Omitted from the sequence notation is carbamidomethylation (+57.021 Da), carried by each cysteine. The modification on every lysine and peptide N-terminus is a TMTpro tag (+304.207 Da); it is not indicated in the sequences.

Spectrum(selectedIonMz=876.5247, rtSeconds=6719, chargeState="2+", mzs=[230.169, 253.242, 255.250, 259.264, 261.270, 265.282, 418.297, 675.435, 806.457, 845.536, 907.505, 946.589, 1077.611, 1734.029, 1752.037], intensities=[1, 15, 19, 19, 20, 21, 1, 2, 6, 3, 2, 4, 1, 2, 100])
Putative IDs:
* ISGLGLTPEEK 0.90
Formula: C66[13C]14H136N14[15N]4O24
Calculated mass: 1751.0326 Da
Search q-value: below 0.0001
Precursor neutral mass: 1751.035 Da
Interpreted peaks: 418.297 = b1, 675.435 = b4, 806.457 = y4, 845.536 = b6, 907.505 = y5, 946.589 = b7, 1077.611 = y7, 1752.037 = prec

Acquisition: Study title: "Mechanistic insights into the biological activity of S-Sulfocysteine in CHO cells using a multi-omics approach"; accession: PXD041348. The biological material was derived from Cricetulus griseus. Sample conditions: run type: fraction series; strain: CHO-K1 GS; material: cells; extract: tryptic peptides, high pH reversed-phase fraction; fraction: fraction 3. Proteins were digested with trypsin. MS/MS acquired on timsTOF Pro.